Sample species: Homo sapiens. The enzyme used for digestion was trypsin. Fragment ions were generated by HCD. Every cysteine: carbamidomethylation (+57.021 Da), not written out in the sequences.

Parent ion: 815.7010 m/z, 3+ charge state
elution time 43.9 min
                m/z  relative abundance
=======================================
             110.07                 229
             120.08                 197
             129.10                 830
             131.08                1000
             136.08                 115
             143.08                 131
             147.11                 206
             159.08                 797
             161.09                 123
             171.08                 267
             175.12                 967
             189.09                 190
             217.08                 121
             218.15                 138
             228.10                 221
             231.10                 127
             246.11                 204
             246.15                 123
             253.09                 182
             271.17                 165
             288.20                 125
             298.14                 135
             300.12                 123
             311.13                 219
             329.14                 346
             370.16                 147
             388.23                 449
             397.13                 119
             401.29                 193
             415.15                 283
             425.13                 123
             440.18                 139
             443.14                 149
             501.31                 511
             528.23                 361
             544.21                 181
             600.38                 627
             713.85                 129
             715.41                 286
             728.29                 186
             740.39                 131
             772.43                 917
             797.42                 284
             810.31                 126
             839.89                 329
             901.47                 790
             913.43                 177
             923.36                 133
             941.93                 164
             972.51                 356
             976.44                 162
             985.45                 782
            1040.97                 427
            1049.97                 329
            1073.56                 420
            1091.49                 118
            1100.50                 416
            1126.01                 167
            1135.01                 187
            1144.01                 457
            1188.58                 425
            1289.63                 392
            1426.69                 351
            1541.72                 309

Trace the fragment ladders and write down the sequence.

For precursor m/z 815.7010 and charge 3+: neutral mass 2444.081 Da.

y ions in order from the C-terminus, measured from water plus a proton (19.018):
y1 175.12: +156.10 = R
y2 246.15: +71.03 = A
y4 388.23: +142.08 = perhaps A + A
y5 501.31: +113.08 = L/I
y6 600.38: +99.07 = V
y7 715.41: +115.03 = D
y8 772.43: +57.02 = G
y9 901.47: +129.04 = E
y10 972.51: +71.04 = A
y11 1073.56: +101.05 = T
y12 1188.58: +115.02 = D
y13 1289.63: +101.05 = T
y14 1426.69: +137.06 = H
y15 1541.72: +115.03 = perhaps D
Going from the last y ion to the whole peptide (MH+): 903.37 = unidentified residues

The b ladder begins at 1.007 (a proton) and is read from the N-terminus:
b2 159.08: +158.07 = a mass that would fit A + S, or G + T
b3 246.11: +87.03 = S

Joining the ladders at b 246.11 and y 1541.72: 658.27 = unidentified residues

Result: (158.07 Da)S(658.27 Da)(115.03 Da)HTDTAEGDVL(142.08 Da)AR, incomplete where a mass is shown. Any L could be I.

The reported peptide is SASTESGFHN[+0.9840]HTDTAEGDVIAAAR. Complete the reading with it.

SA accounts for the 158.07 gap (calc. 158.069).
TESGFH accounts for the 658.27 gap (calc. 658.271).
N[+0.9840] accounts for the 115.03 gap (calc. 115.027).
AA accounts for the 142.08 gap (calc. 142.074).
Total: 2444.084 Da calculated, 2444.081 Da from the precursor.

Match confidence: 99%
Fragment ions: a2 131.08, y1 175.12, y8 772.43, b2 159.08, y9 901.47, y19²⁺ 985.45, y6 600.38, y5 501.31, y22²⁺ 1144.01, y4 388.23, y20-H2O²⁺ 1040.97, y12 1188.58, y11 1073.56, y13 1289.63, y10 972.51, y14 1426.69, b4-H2O 329.14, y16²⁺ 839.89, y20²⁺ 1049.97, y15 1541.72, y7 715.41, int(ST-H2O) 171.08, imm. H 110.07, b3-H2O 228.10, b3 246.11, imm. F 120.08, int(ST) 189.09, y22-H2O²⁺ 1135.01, b14-H2O²⁺ 728.29, int(HN[+0.9840]) 253.09, y17²⁺ 913.43, y18²⁺ 941.93, y19-H2O²⁺ 976.44, b18²⁺ 923.36, int(AA) 143.08, y14²⁺ 713.85, int(TE) 231.10, y2 246.15, int(ST-CO) 161.09, int(ES) 217.08